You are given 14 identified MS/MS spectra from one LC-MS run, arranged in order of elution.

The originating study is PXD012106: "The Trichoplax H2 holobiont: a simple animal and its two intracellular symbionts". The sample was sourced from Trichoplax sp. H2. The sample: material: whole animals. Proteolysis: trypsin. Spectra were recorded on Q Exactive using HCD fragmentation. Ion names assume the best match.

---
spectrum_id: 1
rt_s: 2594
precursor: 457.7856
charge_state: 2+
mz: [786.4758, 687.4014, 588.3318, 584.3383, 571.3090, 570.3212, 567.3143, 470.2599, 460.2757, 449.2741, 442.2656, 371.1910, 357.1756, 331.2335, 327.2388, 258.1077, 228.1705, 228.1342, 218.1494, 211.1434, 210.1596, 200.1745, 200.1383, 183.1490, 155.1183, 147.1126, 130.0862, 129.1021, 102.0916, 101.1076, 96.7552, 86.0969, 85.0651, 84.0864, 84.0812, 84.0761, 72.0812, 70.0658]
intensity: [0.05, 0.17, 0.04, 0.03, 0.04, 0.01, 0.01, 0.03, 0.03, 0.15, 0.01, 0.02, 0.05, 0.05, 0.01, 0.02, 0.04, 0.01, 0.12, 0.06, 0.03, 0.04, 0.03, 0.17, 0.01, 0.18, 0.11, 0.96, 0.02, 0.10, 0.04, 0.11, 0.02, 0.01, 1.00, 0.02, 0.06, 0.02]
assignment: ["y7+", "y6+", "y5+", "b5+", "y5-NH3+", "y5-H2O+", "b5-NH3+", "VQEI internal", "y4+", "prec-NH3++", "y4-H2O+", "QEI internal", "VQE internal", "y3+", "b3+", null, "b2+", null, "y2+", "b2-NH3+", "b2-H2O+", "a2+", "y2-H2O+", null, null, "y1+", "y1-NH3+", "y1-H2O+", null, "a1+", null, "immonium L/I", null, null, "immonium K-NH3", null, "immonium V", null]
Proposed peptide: KVVQEIAK
Confidence in the match: 99%
Alternative assignments: none
Modified residues: none | Residues whose order the peaks leave open: none

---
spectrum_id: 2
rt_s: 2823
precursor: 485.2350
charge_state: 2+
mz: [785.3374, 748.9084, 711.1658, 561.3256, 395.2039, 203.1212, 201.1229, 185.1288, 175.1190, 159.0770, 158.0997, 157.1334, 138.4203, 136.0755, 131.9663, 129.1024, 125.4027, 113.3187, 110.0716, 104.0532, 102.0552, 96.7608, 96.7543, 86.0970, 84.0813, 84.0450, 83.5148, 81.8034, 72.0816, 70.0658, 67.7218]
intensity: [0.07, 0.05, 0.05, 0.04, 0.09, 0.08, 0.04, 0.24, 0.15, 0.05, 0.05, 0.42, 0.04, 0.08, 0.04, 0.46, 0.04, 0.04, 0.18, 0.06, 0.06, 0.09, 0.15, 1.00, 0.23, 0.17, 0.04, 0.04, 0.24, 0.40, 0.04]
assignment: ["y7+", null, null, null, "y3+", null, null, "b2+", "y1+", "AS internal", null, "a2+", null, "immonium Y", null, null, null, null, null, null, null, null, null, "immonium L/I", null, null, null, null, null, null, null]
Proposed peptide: LASSTDYGR
Confidence in the match: 90%
Alternative assignments: none
Modified residues: none | Residues whose order the peaks leave open: L1-A2, S3-D6, Y7-G8

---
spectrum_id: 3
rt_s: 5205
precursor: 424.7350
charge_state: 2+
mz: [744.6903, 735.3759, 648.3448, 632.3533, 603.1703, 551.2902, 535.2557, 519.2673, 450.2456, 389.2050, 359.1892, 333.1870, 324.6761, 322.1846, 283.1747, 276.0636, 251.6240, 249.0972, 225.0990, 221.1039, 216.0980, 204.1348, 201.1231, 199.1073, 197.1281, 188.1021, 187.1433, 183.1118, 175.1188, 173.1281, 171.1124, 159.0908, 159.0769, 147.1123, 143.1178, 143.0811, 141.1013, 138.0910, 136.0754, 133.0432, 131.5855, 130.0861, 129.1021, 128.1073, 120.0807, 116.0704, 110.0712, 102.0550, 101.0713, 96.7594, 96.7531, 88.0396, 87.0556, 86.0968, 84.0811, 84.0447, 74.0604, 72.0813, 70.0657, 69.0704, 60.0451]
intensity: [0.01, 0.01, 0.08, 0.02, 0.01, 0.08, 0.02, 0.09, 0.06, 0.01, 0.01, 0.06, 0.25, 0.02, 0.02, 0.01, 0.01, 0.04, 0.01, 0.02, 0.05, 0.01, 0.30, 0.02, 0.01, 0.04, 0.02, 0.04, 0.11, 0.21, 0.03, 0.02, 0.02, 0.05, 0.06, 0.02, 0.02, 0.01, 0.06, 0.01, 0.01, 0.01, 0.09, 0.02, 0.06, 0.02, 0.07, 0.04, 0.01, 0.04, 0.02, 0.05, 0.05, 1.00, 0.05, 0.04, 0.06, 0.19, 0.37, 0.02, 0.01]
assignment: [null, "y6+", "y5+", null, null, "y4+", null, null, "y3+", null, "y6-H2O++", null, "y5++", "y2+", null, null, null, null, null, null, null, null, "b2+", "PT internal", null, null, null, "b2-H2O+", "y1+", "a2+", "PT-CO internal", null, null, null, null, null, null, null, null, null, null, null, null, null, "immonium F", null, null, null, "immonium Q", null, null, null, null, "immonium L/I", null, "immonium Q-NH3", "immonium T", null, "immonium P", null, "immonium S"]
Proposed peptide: ISPTQFR
Confidence in the match: 99%
Alternative assignments: none
Modified residues: none | Residues whose order the peaks leave open: none

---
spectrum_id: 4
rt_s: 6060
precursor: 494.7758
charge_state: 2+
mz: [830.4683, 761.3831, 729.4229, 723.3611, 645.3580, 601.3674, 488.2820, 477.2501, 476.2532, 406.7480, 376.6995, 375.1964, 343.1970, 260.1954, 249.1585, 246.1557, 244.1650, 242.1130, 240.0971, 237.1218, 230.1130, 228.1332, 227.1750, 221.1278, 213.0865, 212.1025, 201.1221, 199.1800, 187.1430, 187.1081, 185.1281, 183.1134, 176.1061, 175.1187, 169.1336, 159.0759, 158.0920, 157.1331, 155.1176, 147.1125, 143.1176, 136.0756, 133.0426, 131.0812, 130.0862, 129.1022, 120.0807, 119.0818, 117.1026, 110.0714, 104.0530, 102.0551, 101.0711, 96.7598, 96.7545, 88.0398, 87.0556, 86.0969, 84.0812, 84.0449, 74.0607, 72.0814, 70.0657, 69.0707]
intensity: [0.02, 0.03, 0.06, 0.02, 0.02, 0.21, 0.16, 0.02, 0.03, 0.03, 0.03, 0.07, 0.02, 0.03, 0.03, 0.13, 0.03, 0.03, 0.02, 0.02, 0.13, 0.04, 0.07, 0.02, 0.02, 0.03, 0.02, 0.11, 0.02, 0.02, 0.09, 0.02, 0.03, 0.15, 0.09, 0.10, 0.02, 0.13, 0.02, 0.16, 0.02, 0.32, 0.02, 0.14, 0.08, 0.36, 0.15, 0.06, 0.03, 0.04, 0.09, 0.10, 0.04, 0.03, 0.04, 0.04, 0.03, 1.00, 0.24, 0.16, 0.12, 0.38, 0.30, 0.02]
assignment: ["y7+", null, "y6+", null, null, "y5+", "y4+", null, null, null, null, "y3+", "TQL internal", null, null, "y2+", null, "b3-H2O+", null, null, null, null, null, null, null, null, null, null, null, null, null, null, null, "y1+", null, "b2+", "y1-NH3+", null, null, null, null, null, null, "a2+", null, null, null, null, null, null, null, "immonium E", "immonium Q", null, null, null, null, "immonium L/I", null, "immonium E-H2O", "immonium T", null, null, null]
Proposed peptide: SATQLLEAR
Confidence in the match: 99%
Alternative assignments: none
Modified residues: none | Residues whose order the peaks leave open: S1-A2

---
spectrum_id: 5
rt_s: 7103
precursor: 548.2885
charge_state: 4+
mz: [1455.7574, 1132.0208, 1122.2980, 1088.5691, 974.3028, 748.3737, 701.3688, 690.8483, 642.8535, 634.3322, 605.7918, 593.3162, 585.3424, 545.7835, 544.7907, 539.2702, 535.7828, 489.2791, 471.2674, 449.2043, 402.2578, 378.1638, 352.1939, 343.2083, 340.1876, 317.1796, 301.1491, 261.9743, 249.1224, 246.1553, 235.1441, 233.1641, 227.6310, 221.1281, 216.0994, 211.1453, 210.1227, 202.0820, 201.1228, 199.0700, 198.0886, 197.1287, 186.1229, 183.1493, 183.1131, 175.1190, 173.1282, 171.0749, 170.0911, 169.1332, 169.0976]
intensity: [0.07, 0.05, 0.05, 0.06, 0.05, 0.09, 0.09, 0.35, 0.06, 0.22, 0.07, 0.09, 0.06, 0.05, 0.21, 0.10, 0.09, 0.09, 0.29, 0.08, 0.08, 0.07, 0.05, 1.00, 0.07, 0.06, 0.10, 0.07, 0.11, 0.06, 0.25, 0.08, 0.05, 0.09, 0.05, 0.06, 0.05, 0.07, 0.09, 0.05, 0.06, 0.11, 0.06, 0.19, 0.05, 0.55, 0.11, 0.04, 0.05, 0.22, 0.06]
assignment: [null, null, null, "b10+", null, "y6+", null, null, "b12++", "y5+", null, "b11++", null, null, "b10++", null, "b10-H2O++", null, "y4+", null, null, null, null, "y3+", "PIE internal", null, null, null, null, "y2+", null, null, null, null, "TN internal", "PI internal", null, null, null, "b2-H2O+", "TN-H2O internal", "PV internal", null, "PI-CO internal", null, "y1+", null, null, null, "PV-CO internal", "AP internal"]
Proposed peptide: ESHKPVAPIEPVGTNYQPAR
Confidence in the match: 90%
Alternative assignments: none
Modified residues: none | Residues whose order the peaks leave open: E1-E10, G13-T14

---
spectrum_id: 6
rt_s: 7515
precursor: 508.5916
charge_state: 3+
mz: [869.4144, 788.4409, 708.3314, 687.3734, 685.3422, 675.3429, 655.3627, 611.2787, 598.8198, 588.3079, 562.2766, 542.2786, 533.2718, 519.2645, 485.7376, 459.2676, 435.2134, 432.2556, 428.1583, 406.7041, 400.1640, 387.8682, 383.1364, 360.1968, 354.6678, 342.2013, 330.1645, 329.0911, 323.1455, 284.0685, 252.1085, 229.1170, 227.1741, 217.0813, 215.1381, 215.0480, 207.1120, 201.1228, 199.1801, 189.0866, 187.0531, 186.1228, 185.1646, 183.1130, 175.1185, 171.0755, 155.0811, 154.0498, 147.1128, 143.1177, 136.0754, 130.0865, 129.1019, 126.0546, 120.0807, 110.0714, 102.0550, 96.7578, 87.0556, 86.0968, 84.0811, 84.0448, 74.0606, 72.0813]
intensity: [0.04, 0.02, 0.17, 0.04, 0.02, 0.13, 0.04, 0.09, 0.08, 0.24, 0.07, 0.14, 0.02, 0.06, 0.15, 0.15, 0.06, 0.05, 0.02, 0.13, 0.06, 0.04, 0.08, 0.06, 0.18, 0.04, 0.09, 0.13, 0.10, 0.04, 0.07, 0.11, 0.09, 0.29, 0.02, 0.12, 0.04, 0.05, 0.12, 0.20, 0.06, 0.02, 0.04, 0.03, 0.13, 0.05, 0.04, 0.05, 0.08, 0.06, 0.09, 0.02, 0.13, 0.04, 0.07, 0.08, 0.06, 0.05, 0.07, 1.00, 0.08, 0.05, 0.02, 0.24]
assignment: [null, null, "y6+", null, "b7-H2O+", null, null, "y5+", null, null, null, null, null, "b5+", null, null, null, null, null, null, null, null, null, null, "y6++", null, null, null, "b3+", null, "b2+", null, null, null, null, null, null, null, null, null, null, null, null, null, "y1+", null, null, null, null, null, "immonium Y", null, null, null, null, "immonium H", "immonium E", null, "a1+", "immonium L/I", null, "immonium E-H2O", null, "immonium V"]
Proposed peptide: NHAPVPSLPGESYR
Confidence in the match: 90%
Alternative assignments: none
Modified residues: none | Residues whose order the peaks leave open: N1-H2, P4-V5, P6-L8, G10-Y13
Probably mixed in: SELLLTGHQDGSIR, 3+, precursor 509.27. Ions: b2+ 217.0813; b3+ 330.1645; y4+ 432.2556; y6+ 675.3429; y8+ 869.4144

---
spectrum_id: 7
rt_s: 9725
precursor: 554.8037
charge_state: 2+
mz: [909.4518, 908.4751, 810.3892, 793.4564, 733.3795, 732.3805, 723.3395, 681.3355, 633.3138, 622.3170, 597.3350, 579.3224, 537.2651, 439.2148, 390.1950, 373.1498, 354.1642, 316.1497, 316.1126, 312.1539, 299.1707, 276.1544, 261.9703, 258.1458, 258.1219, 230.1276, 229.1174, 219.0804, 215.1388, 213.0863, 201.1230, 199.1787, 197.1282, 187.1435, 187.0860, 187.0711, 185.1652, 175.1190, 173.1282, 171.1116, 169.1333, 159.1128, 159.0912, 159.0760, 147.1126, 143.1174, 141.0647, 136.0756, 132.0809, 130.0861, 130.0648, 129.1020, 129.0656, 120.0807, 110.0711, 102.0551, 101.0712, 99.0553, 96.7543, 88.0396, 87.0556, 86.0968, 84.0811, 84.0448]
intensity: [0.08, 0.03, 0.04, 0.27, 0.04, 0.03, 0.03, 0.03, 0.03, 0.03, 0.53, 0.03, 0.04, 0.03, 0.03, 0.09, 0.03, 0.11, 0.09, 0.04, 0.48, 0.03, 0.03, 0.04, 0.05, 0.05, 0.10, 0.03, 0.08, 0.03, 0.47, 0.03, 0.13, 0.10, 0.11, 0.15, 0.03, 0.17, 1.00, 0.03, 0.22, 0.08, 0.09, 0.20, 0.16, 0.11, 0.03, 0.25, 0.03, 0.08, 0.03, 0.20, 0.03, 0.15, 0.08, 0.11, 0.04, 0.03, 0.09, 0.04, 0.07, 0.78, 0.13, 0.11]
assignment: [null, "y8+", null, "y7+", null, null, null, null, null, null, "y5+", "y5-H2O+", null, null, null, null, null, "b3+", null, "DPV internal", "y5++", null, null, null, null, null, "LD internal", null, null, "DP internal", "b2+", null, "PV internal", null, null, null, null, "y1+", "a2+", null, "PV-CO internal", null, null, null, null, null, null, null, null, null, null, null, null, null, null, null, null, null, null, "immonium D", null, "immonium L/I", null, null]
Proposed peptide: SLDPVPPIDR
Confidence in the match: 90%
Alternative assignments: none
Modified residues: none | Residues whose order the peaks leave open: S1-L2, P4-V5, P6-D9

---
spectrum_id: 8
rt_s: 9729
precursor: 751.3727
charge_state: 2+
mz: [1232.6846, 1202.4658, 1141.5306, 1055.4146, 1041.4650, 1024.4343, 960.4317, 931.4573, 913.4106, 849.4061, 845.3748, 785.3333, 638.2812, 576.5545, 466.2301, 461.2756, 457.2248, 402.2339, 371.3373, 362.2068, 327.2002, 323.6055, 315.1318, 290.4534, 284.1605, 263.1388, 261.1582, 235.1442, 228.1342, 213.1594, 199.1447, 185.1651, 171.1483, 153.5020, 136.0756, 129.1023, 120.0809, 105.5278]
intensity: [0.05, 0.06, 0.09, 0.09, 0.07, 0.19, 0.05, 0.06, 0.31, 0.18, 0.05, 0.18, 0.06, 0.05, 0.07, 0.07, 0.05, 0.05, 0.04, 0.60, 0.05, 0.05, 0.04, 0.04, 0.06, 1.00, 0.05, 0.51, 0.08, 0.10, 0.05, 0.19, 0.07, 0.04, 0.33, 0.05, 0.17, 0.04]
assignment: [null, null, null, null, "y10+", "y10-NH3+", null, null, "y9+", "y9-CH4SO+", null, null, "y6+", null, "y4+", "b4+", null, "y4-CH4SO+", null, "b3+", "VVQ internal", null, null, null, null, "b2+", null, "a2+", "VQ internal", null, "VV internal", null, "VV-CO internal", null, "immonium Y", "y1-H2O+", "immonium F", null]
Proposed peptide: VYVVQGAFGDAM[+15.9949]TK
Confidence in the match: 90%
Alternative assignments: none
Modified residues: oxidation on M12 | Residues whose order the peaks leave open: V1-Y2, G6-F8, G9-D10, A11-K14

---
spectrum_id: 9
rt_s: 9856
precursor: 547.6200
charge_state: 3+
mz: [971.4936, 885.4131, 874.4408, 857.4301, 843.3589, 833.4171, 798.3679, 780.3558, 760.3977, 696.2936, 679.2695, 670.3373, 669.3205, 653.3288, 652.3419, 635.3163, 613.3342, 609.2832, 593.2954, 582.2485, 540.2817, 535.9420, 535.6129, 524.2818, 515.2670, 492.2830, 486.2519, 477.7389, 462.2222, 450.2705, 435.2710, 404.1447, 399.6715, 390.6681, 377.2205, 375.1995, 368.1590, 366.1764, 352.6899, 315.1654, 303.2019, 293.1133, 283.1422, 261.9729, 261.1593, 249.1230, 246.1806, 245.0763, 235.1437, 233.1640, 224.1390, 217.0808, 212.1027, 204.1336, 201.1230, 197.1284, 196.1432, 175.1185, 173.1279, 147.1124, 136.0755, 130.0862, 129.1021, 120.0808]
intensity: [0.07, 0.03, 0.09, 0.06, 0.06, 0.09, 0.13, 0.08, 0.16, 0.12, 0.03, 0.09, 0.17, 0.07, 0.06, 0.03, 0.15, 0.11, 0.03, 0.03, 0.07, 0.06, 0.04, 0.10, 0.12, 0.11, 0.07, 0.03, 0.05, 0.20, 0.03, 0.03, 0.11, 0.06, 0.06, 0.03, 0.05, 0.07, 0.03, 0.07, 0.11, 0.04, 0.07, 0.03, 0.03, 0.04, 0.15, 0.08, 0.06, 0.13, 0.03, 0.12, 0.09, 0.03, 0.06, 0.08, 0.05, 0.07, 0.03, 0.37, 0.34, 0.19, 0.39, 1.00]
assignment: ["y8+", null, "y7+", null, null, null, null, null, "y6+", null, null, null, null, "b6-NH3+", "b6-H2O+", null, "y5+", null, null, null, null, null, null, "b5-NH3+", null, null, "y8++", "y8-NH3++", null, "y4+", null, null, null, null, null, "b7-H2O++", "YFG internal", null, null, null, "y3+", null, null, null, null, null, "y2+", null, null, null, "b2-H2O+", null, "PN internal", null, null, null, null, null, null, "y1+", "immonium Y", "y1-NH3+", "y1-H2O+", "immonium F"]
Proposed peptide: QLKGNEPNFYFGVK
Confidence in the match: 99%
Alternative assignments: none
Modified residues: none | Residues whose order the peaks leave open: Q1-E6

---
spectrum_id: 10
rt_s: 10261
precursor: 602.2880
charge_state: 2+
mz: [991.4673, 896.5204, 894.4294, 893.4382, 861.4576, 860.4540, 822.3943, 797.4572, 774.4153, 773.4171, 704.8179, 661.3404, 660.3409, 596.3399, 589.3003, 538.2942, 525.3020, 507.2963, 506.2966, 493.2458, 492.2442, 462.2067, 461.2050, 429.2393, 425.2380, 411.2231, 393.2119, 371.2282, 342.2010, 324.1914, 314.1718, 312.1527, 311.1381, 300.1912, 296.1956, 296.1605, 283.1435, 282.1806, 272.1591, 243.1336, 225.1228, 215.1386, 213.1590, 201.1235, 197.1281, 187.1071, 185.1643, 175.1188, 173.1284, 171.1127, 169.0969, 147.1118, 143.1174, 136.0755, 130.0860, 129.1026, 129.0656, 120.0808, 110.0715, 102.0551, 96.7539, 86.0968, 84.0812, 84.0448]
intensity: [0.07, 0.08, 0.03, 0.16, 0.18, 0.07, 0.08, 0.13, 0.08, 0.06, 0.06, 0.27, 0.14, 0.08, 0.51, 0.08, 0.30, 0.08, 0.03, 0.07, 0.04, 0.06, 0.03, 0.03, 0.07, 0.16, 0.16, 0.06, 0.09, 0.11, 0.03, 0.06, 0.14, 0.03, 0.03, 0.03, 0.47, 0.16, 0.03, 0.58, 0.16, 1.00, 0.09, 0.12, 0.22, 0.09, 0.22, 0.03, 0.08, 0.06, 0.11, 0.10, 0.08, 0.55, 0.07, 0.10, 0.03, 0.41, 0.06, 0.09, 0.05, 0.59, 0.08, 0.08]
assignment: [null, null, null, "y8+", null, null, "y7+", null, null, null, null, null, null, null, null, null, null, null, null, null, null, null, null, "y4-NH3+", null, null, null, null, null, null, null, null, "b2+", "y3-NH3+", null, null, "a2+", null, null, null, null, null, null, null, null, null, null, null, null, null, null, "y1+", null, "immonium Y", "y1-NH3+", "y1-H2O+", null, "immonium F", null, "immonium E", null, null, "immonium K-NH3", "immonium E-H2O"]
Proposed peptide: YFAFDNEAVK
Confidence in the match: 90%
Alternative assignments: none
Modified residues: none | Residues whose order the peaks leave open: Y1-F2, F4-V9
Probably mixed in: EIVSLAPPTM[+15.9949]K, 2+, precursor 601.33. Ions: b2+ 243.1336; b3+ 342.2010; y5+ 589.3003; y6+ 660.3409; y7+ 773.4171; y8+ 860.4540

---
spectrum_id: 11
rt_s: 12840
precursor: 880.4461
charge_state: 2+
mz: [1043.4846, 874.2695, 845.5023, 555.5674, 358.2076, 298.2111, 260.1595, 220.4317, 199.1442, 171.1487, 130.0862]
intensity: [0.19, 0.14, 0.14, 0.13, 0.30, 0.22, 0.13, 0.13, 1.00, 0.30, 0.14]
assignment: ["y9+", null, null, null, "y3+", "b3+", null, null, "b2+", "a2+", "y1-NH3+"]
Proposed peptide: VVVASNFDEIVNDPNK
Confidence in the match: 90%
Alternative assignments: none
Modified residues: none | Residues whose order the peaks leave open: A4-F7, D8-D13, P14-K16

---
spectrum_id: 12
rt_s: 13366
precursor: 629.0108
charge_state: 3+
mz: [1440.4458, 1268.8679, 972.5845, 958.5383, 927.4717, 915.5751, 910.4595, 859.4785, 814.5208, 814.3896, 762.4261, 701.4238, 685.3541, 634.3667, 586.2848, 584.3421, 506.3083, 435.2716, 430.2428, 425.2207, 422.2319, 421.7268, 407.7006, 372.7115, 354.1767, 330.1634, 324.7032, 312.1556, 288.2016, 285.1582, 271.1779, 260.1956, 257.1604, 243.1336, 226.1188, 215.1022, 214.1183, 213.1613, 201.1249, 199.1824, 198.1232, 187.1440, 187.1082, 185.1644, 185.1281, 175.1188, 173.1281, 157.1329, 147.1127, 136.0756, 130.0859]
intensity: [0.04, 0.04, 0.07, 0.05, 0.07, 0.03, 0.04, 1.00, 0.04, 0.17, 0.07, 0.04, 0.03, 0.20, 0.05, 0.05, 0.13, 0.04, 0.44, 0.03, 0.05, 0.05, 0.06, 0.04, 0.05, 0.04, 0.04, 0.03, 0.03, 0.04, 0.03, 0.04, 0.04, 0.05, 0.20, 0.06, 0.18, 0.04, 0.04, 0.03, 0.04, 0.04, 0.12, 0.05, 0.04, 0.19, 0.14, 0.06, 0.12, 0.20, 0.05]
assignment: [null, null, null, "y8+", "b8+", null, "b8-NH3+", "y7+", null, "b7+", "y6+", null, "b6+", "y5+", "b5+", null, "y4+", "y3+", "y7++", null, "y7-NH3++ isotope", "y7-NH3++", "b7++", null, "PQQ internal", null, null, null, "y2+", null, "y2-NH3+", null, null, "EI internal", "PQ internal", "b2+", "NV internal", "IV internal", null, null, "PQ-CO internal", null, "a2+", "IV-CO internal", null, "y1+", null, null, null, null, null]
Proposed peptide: DVEKNVEIVPQQAFLR
Confidence in the match: 99%
Alternative assignments: none
Modified residues: none | Residues whose order the peaks leave open: D1-V2, E3-N5

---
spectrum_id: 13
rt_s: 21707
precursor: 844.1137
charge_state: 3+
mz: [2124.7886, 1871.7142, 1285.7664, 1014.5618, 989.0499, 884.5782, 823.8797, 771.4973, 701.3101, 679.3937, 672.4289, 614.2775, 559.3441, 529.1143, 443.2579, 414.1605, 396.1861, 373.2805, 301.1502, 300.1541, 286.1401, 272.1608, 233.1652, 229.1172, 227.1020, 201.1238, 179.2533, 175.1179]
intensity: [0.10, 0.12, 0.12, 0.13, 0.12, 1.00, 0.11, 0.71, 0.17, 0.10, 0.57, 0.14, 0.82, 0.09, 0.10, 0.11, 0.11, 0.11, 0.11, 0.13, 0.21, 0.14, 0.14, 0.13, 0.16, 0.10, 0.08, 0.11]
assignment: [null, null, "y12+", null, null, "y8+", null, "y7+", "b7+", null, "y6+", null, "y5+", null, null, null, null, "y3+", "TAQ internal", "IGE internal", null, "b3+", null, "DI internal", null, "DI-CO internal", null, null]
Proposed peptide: VATAQDDITGDGTTSNVLVIGELLK
Confidence in the match: 90%
Alternative assignments: none
Modified residues: none | Residues whose order the peaks leave open: V1-T3, A4-D7, I8-T13, T14-V17, G21-E22, L23-K25

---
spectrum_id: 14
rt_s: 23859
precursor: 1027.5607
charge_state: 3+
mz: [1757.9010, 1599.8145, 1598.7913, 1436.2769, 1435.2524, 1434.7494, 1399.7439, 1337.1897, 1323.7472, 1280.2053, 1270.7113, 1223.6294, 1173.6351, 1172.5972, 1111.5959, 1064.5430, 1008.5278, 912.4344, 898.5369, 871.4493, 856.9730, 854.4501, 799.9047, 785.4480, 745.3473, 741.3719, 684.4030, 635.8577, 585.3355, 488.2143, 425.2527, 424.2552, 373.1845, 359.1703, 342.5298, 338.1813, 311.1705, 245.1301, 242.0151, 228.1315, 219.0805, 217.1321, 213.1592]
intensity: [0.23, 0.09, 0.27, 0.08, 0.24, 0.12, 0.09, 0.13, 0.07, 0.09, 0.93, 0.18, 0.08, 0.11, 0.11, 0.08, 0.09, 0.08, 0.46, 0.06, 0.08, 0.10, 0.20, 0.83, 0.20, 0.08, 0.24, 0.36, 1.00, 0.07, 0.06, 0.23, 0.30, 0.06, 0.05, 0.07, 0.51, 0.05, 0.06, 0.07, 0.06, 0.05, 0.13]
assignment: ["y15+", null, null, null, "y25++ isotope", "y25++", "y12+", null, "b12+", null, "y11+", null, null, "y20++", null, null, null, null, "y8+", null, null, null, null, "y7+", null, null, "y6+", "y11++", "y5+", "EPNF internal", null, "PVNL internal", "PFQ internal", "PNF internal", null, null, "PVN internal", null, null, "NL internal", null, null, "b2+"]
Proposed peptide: LVPVNLTSEIKEPNFEPFQLTVPALER
Confidence in the match: 90%
Alternative assignments: none
Modified residues: none | Residues whose order the peaks leave open: L1-V2, P3-T7, S8-E12, P13-F15, P17-Q19, P23-R27